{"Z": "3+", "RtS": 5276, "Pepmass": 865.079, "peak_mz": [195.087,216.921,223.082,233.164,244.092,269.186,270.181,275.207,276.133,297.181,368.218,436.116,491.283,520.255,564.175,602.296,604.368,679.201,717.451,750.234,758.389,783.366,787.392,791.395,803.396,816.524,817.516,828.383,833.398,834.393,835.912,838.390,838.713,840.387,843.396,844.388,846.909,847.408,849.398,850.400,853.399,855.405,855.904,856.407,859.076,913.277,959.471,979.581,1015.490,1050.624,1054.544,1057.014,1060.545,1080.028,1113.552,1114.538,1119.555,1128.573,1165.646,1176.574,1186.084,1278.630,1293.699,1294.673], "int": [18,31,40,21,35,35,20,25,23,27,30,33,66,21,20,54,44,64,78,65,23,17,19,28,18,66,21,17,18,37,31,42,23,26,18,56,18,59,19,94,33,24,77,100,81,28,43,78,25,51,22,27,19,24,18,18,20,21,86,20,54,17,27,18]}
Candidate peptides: {"(+27.99)-GHPDLQGQPADDIFESIGDRELR": "unlikely, 25%"}
Assignments: 195.09: a2 | 223.08: b2 | 859.08: precursor-H2O(3+) | 959.47: y17(2+) | 1080.03: y19(2+) | 1186.08: y21(2+)

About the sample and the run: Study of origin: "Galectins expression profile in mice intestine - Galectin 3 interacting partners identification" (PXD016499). The sample was obtained from Mus musculus. Sample details: strain: C57BL/6; material: jejunum enterocytes. Proteolysis: trypsin. Fragmentation = HCD.